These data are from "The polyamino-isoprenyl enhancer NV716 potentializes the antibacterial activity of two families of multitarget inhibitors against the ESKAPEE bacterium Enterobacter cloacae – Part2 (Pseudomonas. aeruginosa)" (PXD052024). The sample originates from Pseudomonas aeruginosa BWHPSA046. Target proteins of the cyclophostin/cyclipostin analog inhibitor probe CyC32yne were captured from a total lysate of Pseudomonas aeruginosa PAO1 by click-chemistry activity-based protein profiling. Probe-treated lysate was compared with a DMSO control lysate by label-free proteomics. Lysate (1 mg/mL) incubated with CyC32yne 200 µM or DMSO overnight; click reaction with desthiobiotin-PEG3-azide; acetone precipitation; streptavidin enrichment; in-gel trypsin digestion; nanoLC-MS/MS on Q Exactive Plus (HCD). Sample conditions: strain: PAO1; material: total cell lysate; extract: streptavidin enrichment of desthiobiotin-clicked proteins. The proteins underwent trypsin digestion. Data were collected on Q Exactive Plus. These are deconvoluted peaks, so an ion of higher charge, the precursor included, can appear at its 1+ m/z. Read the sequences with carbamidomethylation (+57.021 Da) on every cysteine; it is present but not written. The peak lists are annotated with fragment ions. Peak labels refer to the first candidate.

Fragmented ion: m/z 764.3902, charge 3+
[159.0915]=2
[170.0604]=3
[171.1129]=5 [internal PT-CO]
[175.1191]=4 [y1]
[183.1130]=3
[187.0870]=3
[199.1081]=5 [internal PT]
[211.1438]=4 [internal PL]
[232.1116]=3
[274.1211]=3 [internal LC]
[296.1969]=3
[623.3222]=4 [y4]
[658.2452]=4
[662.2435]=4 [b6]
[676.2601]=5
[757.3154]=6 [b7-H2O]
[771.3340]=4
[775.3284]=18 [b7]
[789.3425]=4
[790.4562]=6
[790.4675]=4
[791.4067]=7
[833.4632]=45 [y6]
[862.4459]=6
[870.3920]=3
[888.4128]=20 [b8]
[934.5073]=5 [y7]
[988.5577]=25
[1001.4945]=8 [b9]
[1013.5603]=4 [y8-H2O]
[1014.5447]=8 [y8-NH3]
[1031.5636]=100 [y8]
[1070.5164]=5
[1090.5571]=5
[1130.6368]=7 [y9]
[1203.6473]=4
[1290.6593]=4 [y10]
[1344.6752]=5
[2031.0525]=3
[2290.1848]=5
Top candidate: VSECDALILCVPTPLNK(carb)YR
Chance of being right: 90%
Mods: carbamylation on K17; Chemical formula: C99H163N27O31S2; Explained intensity: 70%; Cleavages seen: 10 of 18; From protein: UDP-N-acetyl-D-glucosamine 6-dehydrogenase (wbpA, G3XD94); Residues: 86-104; Measured neutral mass: 2290.149 Da; Stretches of unproven order: V1-A6, P14-L15, N16-Y18